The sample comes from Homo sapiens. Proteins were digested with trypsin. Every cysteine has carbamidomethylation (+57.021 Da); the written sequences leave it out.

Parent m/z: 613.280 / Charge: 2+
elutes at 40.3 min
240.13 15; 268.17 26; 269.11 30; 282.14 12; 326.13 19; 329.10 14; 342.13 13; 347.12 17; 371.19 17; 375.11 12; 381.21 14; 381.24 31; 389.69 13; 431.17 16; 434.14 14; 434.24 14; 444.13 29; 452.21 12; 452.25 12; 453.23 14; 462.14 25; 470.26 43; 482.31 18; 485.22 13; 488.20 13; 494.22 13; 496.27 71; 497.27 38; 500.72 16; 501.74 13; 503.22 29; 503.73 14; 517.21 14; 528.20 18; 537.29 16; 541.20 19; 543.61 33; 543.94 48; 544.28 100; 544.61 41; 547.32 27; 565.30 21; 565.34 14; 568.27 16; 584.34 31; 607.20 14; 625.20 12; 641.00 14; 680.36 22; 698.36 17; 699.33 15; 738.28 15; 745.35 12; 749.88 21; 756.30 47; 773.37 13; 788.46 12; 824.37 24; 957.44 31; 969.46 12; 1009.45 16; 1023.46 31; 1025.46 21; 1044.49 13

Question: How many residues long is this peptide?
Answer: Residues: 12.

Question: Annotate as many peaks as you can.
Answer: 269.11 = y2 +SY | 326.13 = y3 +G | 528.20 = y5 +SD | 756.30 = y7 +LD | 1023.46 = y10 +PAV | 371.19 = b4 | 470.26 = b5 +V | 698.36 = b7 +LD | 957.44 = b10 +SDG | 1044.49 = b11 +S | 625.20 = y6-H2O | 738.28 = y7-H2O | 282.14 = b3-H2O | 452.25 = b5-H2O | 565.34 = b6-H2O | 680.36 = b7-H2O | 268.17 = PAV internal | 347.12 = SDGS internal | 375.11 = DSDG internal | 381.24 = PAVL internal | 431.17 = LDSD internal | 496.27 = PAVLD internal

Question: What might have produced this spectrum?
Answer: TTPAVLDSDGSY (confident, 99%)

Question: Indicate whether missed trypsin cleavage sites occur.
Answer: Count: 0.

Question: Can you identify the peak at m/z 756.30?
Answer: At m/z 756.30 the ion is y7, which denotes the last 7 residues (LDSDGSY), charge 1+.

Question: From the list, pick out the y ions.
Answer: y2, y3, y5, y7 and y10.

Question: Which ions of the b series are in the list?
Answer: b4, b5, b7, b10 and b11.